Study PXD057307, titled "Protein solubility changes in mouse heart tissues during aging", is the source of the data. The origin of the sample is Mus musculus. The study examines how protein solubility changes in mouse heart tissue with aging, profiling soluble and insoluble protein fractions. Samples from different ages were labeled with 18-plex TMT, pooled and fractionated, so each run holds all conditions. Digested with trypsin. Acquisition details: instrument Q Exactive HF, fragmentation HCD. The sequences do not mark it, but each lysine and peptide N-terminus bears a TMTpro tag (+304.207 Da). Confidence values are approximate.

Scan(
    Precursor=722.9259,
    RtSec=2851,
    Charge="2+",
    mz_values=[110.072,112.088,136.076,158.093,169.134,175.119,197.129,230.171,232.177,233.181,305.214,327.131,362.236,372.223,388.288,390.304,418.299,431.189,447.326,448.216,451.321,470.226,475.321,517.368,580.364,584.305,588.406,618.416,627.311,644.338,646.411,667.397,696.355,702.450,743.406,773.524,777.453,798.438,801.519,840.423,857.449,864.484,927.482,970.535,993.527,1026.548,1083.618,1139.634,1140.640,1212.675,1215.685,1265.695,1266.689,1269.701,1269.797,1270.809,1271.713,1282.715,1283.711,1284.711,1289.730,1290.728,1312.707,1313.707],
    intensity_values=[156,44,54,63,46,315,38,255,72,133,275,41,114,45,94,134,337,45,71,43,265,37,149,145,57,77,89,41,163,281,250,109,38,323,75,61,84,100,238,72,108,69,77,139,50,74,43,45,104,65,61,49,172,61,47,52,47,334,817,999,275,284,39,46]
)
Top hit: GIINVPVGSER
Reliability: 0.99
Runners-up: -
Modified residues: only the fixed ones | Molecular formula: C57[13C]7H110N16[15N]2O19 | Monoisotopic mass: 1443.8370 Da | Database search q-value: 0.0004 | Protein's organism: Mus musculus | Precursor neutral mass: 1443.837 Da
Fragment matches:
112.088 immonium R-NH3
158.093 y1-NH3
175.119 y1
305.214 intact tag
362.236 b1
431.189 y4-NH3
447.326 a2
448.216 y4
470.226 int. PVGSE
475.321 b2
588.406 b3
627.311 y6-NH3
644.338 y6
702.450 b4
743.406 y7
773.524 a5
801.519 b5
840.423 y8-NH3
857.449 y8
970.535 y9
1083.618 y10